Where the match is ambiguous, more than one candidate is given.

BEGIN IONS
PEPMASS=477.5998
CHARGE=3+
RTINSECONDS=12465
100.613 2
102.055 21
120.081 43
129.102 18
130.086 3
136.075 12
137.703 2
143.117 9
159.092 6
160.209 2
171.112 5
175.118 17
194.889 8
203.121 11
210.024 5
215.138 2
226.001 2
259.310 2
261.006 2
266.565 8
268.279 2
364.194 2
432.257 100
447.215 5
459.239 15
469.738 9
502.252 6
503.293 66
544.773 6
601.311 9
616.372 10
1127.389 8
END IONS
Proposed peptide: TTLADIAELAGVTR
Posterior probability: 75%
Next best: TTLADIAEIAGVTR (confidence 15%)
Leucine and isoleucine cannot be told apart here.
Observed mass: 1429.778 Da
What each peak is, assuming the first: 102.055 is imm E | 175.118 is y(1) | 215.138 is TL internal | 432.257 is y(4) | 502.252 is b(5) | 503.293 is y(5) | 616.372 is y(6)

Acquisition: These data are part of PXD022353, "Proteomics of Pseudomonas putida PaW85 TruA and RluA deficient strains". Taxonomy: Pseudomonas putida KT2440. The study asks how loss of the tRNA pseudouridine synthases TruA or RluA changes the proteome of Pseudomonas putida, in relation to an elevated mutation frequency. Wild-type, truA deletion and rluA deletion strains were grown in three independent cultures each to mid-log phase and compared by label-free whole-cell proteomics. Conditions of this sample: strain: PaW85 (KT2440 isogenic); material: whole cells; genotype: wild type; medium: M9 glucose + casamino acids; time: mid-log phase. Protease: trypsin. The peptides were measured on LTQ Orbitrap XL.